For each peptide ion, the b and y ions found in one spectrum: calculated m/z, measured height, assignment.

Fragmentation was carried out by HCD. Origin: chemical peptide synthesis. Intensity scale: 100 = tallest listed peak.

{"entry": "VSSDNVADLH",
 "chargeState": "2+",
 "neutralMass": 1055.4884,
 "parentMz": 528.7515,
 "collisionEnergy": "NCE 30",
 "masses": [156.077, 187.108, 269.161, 334.672, 384.188, 389.167, 392.185, 435.701, 455.225, 479.217, 503.210, 554.293, 668.336, 783.363, 870.395, 957.427],
 "heights": [79.0, 57.0, 61.0, 2.0, 37.0, 7.0, 3.0, 2.0, 100.0, 7.0, 15.0, 29.0, 36.0, 35.0, 91.0, 79.0],
 "label": ["y1", "b2", "y2", "y6++", "y3", "b4", "y7++", "y8++", "y4", "y9++", "b5", "y5", "y6", "y7", "y8", "y9"]}

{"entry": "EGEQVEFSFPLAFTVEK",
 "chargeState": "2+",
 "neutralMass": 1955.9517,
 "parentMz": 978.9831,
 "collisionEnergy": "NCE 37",
 "masses": [147.113, 187.071, 276.155, 316.114, 375.224, 444.173, 476.271, 543.241, 623.340, 672.284, 694.377, 807.461, 904.514, 1051.582, 1138.614, 1285.683, 1414.725, 1513.794],
 "heights": [22.5, 69.0, 47.9, 46.5, 36.6, 45.1, 94.4, 18.3, 73.2, 5.6, 53.5, 5.6, 100.0, 18.3, 16.9, 16.9, 11.3, 4.2],
 "label": ["y1", "b2", "y2", "b3", "y3", "b4", "y4", "b5", "y5", "b6", "y6", "y7", "y8", "y9", "y10", "y11", "y12", "y13"]}

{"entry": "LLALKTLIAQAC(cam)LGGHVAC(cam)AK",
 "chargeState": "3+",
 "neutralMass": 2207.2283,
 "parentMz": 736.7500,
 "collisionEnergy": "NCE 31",
 "masses": [147.113, 218.150, 227.175, 298.213, 343.176, 378.181, 400.198, 411.297, 449.218, 456.740, 533.355, 536.755, 539.392, 548.286, 572.273, 636.303, 640.439, 671.821, 685.345, 728.363, 742.366, 753.523, 784.905, 799.388, 835.429, 866.607, 899.477, 912.472, 937.644, 956.019, 991.537, 1048.079, 1072.503, 1136.740, 1143.540, 1271.598, 1342.635],
 "heights": [42.0, 9.0, 84.0, 64.0, 5.0, 20.0, 17.0, 8.0, 45.0, 16.0, 9.0, 8.0, 6.0, 25.0, 22.0, 7.0, 23.0, 20.0, 7.0, 29.0, 23.0, 25.0, 7.0, 100.0, 42.0, 16.0, 34.0, 50.0, 19.0, 7.0, 9.0, 26.0, 45.0, 7.0, 44.0, 8.0, 16.0],
 "label": ["y1", "y2", "b2", "b3", "y6++", "y3", "y8++", "b4", "y4", "y9++", "b10++", "y10++", "b5", "y5", "y11++", "y12++", "b6", "y13++", "y6", "y14++", "y7", "b7", "y15++", "y8", "y16++", "b8", "y17++", "y9", "b9", "y18++", "y19++", "y20++", "y10", "b11", "y11", "y12", "y13"]}

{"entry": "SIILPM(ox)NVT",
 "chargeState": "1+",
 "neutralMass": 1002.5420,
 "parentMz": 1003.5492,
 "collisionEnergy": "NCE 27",
 "masses": [201.123, 314.207, 427.292, 480.212, 577.265, 690.349, 785.423, 803.433, 884.491],
 "heights": [3.0, 13.0, 3.0, 1.0, 100.0, 13.0, 1.0, 2.0, 6.0],
 "label": ["b2", "b3", "b4", "y4", "y5", "y6", "b7", "y7", "b8"]}

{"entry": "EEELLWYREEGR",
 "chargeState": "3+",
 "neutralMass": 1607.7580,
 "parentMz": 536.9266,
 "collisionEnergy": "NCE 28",
 "masses": [175.119, 232.140, 259.092, 323.667, 361.183, 388.135, 405.199, 490.226, 498.238, 554.780, 611.322, 675.844, 740.365],
 "heights": [1.0, 5.0, 4.0, 5.0, 1.0, 2.0, 28.0, 2.0, 100.0, 87.0, 36.0, 42.0, 4.0],
 "label": ["y1", "y2", "b2", "y5++", "y3", "b3", "y6++", "y4", "y7++", "y8++", "y9++", "y10++", "y11++"]}

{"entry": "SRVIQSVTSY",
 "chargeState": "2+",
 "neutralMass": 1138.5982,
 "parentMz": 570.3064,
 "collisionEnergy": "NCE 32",
 "masses": [182.081, 244.140, 269.113, 292.679, 336.195, 343.209, 370.161, 385.730, 436.253, 456.293, 479.769, 584.352, 671.383, 770.452, 871.500, 896.472, 958.532],
 "heights": [100.0, 5.0, 100.0, 7.0, 12.0, 5.0, 17.0, 2.0, 22.0, 22.0, 2.0, 52.0, 87.0, 99.0, 70.0, 2.0, 31.0],
 "label": ["y1", "b2", "y2", "b5++", "b6++", "b3", "y3", "b7++", "b8++", "b4", "b9++", "b5", "b6", "b7", "b8", "y8", "b9"]}

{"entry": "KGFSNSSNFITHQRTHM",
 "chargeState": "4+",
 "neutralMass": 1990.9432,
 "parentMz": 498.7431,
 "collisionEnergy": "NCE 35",
 "masses": [150.058, 186.124, 287.117, 311.153, 333.192, 336.666, 341.843, 388.165, 390.866, 405.195, 420.224, 455.719, 485.225, 512.261, 534.267, 544.266, 569.285, 585.795, 621.299, 642.817, 672.325, 686.333, 708.331, 729.849, 809.384, 822.374, 910.431, 969.442, 1023.515],
 "heights": [14.0, 4.0, 15.0, 4.0, 16.0, 11.0, 1.0, 5.0, 5.0, 47.0, 22.0, 100.0, 3.0, 56.0, 25.0, 12.0, 5.0, 42.0, 23.0, 33.0, 30.0, 13.0, 7.0, 4.0, 16.0, 10.0, 25.0, 2.0, 5.0],
 "label": ["y1", "b2", "y2", "b6++", "b3", "y5++", "y8+++", "y3", "y9+++", "y6++", "b4", "y7++", "b9++", "y8++", "b5", "y4", "b15+++", "y9++", "b6", "y10++", "y5", "y11++", "b7", "y12++", "y6", "b8", "y7", "b9", "y8"]}

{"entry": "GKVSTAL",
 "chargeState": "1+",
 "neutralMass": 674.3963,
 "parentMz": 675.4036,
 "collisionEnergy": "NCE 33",
 "masses": [132.102, 186.124, 203.139, 285.192, 304.187, 372.224, 391.219, 473.272, 490.287, 544.309, 618.382],
 "heights": [5.0, 100.0, 20.0, 100.0, 10.0, 43.0, 17.0, 37.0, 11.0, 59.0, 4.0],
 "label": ["y1", "b2", "y2", "b3", "y3", "b4", "y4", "b5", "y5", "b6", "y6"]}

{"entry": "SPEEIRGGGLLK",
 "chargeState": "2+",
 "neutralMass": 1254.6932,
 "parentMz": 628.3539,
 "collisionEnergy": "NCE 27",
 "masses": [147.113, 185.092, 260.197, 314.135, 373.281, 407.269, 430.302, 442.217, 443.177, 471.790, 487.324, 498.759, 536.311, 544.345, 555.301, 556.261, 584.838, 700.446, 712.362, 813.531, 826.405, 883.427, 942.573, 996.511, 1071.616, 1109.595, 1168.668],
 "heights": [91.0, 17.0, 44.0, 10.0, 3.0, 6.0, 4.0, 8.0, 16.0, 19.0, 2.0, 33.0, 23.0, 14.0, 23.0, 4.0, 71.0, 14.0, 11.0, 19.0, 3.0, 13.0, 15.0, 86.0, 18.0, 100.0, 1.0],
 "label": ["y1", "b2", "y2", "b3", "y3", "y8++", "y4", "b9++", "b4", "y9++", "y5", "b10++", "y10++", "y6", "b11++", "b5", "y11++", "y7", "b6", "y8", "b8", "b9", "y9", "b10", "y10", "b11", "y11"]}

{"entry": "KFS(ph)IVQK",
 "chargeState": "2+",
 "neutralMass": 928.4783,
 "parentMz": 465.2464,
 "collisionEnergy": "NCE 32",
 "masses": [147.113, 244.166, 275.171, 276.171, 328.164, 374.240, 443.169, 487.324, 654.322, 655.321, 783.380, 801.391],
 "heights": [100.0, 7.5, 57.5, 65.0, 12.5, 32.5, 5.0, 17.5, 12.5, 20.0, 7.5, 7.5],
 "label": ["y1", "y4++", "y2", "b2", "b5++", "y3", "b3", "y4", "y5", "b5", "b6", "y6"]}

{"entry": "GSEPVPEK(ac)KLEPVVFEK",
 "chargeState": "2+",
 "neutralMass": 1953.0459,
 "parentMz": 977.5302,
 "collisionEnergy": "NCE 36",
 "masses": [145.061, 147.113, 274.103, 276.155, 371.156, 423.224, 470.225, 522.292, 554.306, 621.361, 629.874, 694.395, 718.413, 742.922, 847.456, 960.540, 1088.635, 1236.647, 1258.741, 1484.836],
 "heights": [13.0, 38.0, 16.0, 40.0, 26.0, 86.0, 12.0, 33.0, 3.0, 5.0, 17.0, 9.0, 100.0, 66.0, 23.0, 31.0, 29.0, 17.0, 18.0, 45.0],
 "label": ["b2", "y1", "b3", "y2", "b4", "y3", "b5", "y4", "b10++", "y5", "y10++", "y11++", "y6", "y12++", "y7", "y8", "y9", "b11", "y10", "y12"]}